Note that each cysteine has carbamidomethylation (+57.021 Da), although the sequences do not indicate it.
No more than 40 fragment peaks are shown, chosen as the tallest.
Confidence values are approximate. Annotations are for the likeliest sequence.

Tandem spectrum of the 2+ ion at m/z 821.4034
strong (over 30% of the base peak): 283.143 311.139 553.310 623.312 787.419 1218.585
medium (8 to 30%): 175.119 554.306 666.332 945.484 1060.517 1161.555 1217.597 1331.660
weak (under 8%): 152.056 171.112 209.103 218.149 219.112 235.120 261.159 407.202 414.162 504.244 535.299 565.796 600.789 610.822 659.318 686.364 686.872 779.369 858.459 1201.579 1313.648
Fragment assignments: 171.112 is int. LG, 209.103 is int. HA, 218.149 is y2, 235.120 is int. PH, 261.159 is int. FL, 283.143 is a2, 311.139 is b2, 407.202 is int. PTHA, 535.299 is y5-H2O, 553.310 is y5, 600.789 is y12-H2O++, 666.332 is y13++, 787.419 is y7, 858.459 is y8, 945.484 is y9, 1060.517 is y10, 1161.555 is y11, 1201.579 is y12-NH3, 1218.585 is y12, 1313.648 is y13-H2O, 1331.660 is y13
Match: YFLGTDSAPHPTHAK (prob. 99%)
Chemical formula: C75H108N20O22 | Precursor mass error: -1.5 ppm | Matched intensity: 79% | Bonds covered: 9 of 14 | Species: Ruegeria pomeroyi | Neutral mass: 1640.792 Da

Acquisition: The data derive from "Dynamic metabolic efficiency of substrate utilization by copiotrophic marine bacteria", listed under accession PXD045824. Organisms in this study: Alteromonas macleodii and Ruegeria pomeroyi DSS-3. Peptides were generated by digestion with trypsin. MS/MS acquired on Orbitrap Fusion.